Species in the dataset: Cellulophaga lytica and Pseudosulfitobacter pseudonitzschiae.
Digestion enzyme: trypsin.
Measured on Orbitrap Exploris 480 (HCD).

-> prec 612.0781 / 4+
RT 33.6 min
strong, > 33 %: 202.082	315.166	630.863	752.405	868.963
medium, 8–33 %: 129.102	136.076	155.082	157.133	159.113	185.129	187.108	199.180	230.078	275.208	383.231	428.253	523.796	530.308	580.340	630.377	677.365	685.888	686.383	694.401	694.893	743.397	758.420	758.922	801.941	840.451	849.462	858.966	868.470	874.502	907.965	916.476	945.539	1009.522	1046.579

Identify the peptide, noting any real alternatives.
{"SNLISVDNVDQTLTAAKEAAEKK": "99%"}

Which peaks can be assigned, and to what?
m/z 275.208: y2 +KK
m/z 874.502: y8
m/z 945.539: y9 +A
m/z 1046.579: y10 +T
m/z 523.796: y10 2+
m/z 580.340: y11 2+ +L
m/z 630.863: y12 2+ +T
m/z 694.893: y13 2+ +Q
m/z 752.405: y14 2+ +D
m/z 801.941: y15 2+ +V
m/z 858.966: y16 2+ +N
m/z 916.476: y17 2+ +D
m/z 1009.522: y19 2+ +SV
m/z 202.082: b2 +SN
m/z 315.166: b3 +L
m/z 428.253: b4 +I
m/z 129.102: y1-H2O
m/z 685.888: y13-H2O 2+
m/z 686.383: y13-NH3 2+
m/z 743.397: y14-H2O 2+
m/z 907.965: y17-NH3 2+
m/z 159.113: int SV-CO
m/z 187.108: int SV
m/z 230.078: int DN

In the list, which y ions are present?
y2, y8, y9, y10, y11, y12, y13, y14, y15, y16, y17 and y19.

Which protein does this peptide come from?
UspA domain-containing protein (Celly_3057, F0RDD2, Cellulophaga lytica), residues 47 to 69.